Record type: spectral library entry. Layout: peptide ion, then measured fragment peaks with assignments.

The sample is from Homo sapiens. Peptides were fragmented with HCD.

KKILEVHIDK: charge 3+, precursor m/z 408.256
110.066 3
110.072 31 = imm H
120.082 9
129.053 10
129.066 7
129.103 100 = b2^2+
130.087 17 = y1-NH3
136.076 18
139.003 3
143.119 7
147.113 17 = y1
149.024 55
158.093 3
167.034 18
173.129 6
173.323 4
175.120 26
197.165 5
199.181 22
201.124 10
204.039 3
223.156 4 = internal HI-CO
228.137 3
237.135 5 = internal VH
240.098 6
240.171 4 = b2-NH3
243.135 6 = internal LE
251.152 8 = internal HI
256.645 10 = y4^2+
262.140 10 = y2
276.193 4
288.204 7
301.142 6
302.146 8
306.179 23 = y5^2+
329.191 7
341.031 4
350.224 8
359.241 8
366.177 10 = internal EVH
375.224 17 = y3
384.186 6
389.251 34
402.583 48 = precursor-NH3^3+
405.964 4
410.992 4
425.275 4
469.273 6
479.264 16 = internal LEVH
483.787 5 = y8^2+
487.298 9
493.259 7
512.286 27 = y4
539.324 6 = y9-NH3^2+
547.329 6
547.835 34 = y9^2+
559.359 27
572.378 6
605.333 5
611.359 9 = y5
740.394 33 = y6
820.474 8
853.484 25 = y7
966.557 6 = y8
Certainty: confident, 99%